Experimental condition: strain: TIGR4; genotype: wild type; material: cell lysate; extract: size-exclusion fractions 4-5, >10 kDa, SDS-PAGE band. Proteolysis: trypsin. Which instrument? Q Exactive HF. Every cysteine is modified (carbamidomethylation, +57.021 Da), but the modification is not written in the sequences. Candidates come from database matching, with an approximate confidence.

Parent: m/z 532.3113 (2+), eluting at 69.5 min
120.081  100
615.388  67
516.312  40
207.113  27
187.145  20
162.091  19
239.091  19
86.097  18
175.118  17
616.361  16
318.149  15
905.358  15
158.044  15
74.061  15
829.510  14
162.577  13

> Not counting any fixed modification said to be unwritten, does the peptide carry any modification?
The answer is no.

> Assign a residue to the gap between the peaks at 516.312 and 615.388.
The two peaks differ by 99.076; this matches valine (V), residue mass 99.068.

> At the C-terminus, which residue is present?
Arginine, written R.

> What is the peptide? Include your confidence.
FSTLVEIVR [firm]

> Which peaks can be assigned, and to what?
y1+ at 175.12, y4+ at 516.31, y5+ at 615.39, y7+ at 829.51, b3-H2O+ at 318.15, a2+ at 207.11, immonium T at 74.06, immonium L/I at 86.10, immonium F at 120.08

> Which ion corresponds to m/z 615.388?
At m/z 615.388 the ion is y5+, which denotes the last 5 residues (VEIVR), charge 1+.

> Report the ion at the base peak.
Peak at m/z 120.081, assigned immonium F: the immonium ion of phenylalanine.

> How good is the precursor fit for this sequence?
The expected m/z is 532.3109, making the error +0.7 ppm.

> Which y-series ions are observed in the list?
y1, y4, y5 and y7.